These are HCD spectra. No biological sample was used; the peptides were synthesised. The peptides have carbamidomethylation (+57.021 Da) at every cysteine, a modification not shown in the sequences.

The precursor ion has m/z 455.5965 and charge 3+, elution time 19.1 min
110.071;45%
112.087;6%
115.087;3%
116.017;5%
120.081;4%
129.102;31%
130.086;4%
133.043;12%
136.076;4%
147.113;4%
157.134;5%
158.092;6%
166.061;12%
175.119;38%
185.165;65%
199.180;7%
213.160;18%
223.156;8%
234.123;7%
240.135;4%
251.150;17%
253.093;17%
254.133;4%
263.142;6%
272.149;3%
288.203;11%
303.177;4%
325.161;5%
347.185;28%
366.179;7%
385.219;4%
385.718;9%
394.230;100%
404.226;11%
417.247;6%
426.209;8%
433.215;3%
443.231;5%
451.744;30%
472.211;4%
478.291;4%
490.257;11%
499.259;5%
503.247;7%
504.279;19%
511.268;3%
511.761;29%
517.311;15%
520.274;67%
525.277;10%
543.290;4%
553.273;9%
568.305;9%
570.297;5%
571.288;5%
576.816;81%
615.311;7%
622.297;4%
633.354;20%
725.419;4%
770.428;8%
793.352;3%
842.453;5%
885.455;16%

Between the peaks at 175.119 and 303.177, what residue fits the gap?
A gap of 128.058 fits glutamine (Q), residue mass 128.059.

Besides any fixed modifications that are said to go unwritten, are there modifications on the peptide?
None to report.

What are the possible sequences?
VIIHDNRITQR (0.99)

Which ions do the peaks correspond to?
imm H 110.071, imm R-NH3 112.087, y1-NH3 158.092, y1 175.119, a2 185.165, b2 213.160, int IH-CO 223.156, int IH 251.150, int HD 253.093, y2 303.177, y8+++ 347.185, int IHD 366.179, y6-NH3++ 385.718, y6++ 394.230, y3 404.226, y7-NH3++ 443.231, y7++ 451.744, int DNRI 499.259, y8-H2O++ 511.268, y8-NH3++ 511.761, y4 517.311, y8++ 520.274, y9-NH3++ 568.305, y9++ 576.816, y10++ 633.354, y6-NH3 770.428, y7-NH3 885.455
Probable second peptide in the scan: EGREVCESELR, charge 3, m/z 455.21; its peaks: y2 288.203, y3 417.247, y4 504.279, b5 571.288, y6 793.352